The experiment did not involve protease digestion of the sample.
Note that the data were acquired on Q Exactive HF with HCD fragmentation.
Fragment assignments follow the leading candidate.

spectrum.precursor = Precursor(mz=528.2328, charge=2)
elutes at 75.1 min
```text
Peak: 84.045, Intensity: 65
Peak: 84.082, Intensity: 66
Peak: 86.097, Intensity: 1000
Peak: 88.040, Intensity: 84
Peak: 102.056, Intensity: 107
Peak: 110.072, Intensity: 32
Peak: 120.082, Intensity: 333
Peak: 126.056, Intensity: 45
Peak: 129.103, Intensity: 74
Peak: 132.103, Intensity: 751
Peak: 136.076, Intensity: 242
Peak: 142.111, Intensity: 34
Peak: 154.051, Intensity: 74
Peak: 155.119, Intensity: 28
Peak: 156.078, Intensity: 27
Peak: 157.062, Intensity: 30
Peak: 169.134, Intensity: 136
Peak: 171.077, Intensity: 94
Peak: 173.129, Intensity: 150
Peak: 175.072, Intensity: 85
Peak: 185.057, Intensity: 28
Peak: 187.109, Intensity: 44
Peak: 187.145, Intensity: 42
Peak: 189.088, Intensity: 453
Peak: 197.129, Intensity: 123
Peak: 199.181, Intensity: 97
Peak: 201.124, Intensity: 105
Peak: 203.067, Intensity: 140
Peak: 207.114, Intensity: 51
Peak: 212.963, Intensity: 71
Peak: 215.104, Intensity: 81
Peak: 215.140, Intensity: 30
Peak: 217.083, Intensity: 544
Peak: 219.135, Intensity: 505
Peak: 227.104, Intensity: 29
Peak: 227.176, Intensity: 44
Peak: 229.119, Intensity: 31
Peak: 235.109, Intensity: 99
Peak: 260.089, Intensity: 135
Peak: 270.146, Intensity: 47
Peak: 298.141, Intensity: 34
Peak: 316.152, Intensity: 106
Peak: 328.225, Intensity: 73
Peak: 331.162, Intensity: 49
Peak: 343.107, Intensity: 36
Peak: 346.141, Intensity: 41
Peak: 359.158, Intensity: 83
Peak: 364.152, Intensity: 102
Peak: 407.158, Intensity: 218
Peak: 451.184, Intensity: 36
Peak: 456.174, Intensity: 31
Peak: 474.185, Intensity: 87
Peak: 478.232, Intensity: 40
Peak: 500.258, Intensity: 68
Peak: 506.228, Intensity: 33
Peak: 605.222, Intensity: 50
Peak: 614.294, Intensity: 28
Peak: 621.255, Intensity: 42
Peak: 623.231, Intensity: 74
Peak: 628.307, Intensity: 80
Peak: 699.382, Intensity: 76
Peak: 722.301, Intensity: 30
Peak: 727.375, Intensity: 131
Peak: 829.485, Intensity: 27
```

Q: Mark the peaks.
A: {"Imm-L/I": 86.097, "y1": 132.103, "b2": 217.083, "y2": 219.135, "a2": 189.088, "Imm-F": 120.082, "internal FSGD": 407.158, "internal DS": 203.067, "internal SGD": 260.089, "Imm-E": 102.056, "y3-H2O": 316.152, "y2-H2O": 201.124, "b3": 364.152, "internal FS": 235.109, "internal DS-CO": 175.072, "Imm-D": 88.040, "internal SGDV": 359.158, "internal DV": 215.104, "b6": 623.231, "Imm-E-H2O": 84.045, "internal FS-CO": 207.114, "b6-H2O": 605.222, "internal DV-CO": 187.109, "b3-H2O": 346.141, "b4": 451.184, "b7": 722.301, "internal DS-H2O": 185.057}

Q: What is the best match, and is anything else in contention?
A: SEFSGDVDSL 99%

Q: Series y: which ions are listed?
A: y1 and y2.

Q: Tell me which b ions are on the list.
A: b2, b3, b4, b6 and b7.

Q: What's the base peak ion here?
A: Identity of m/z 86.097: Imm-L/I - the immonium ion of leucine or isoleucine.